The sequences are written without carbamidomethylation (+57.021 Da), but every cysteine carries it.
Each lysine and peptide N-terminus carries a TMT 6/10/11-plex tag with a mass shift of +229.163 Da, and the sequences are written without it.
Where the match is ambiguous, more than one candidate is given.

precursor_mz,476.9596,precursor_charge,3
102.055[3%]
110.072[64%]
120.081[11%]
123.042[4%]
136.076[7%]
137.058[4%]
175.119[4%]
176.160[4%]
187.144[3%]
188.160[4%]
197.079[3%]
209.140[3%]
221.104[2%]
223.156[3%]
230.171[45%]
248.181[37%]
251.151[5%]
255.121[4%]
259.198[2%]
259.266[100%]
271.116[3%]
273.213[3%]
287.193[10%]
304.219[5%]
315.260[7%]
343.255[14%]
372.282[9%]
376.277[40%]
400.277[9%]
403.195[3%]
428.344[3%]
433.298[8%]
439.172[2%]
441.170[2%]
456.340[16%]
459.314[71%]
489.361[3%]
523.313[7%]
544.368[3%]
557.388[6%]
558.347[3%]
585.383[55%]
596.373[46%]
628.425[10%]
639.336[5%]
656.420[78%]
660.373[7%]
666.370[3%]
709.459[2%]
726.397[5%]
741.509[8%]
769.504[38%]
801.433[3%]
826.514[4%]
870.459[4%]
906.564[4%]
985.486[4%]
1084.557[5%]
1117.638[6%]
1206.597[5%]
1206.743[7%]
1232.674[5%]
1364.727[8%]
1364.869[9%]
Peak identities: 376.28 = y1 +K | 523.31 = y2 +M[+15.9949] | 660.37 = y3 +H | 343.26 = b1 +L | 456.34 = b2 +I | 585.38 = b3 +E | 656.42 = b4 +A | 769.50 = b5 +L | 906.56 = b6 +H | 459.31 = y2-CH4SO | 596.37 = y3-CH4SO | 709.46 = y4-CH4SO | 315.26 = a1 | 428.34 = a2 | 557.39 = a3 | 628.43 = a4 | 741.51 = a5 | 102.06 = imm(E) | 110.07 = imm(H) | 230.17 = cleaved tag
Proposed sequence: LIEALHM[+15.9949]K
Confidence in the match: very strong, 99%
Modifications: oxidation on M7; Error: -0.4 ppm; Cleavages seen: 7 of 7; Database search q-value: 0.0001; Protein match: ATP phosphoribosyltransferase regulatory subunit (hisZ, O34459); Residues: 317-324; Protein's organism: Bacillus subtilis

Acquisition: Source species: Bacillus subtilis PY79. Conditions of this sample: strain: PY79; material: mature spores; extract: high pH reversed-phase peptide fraction; fraction: 6. The protein sample was treated with trypsin for digestion. The spectra were recorded on Orbitrap Fusion.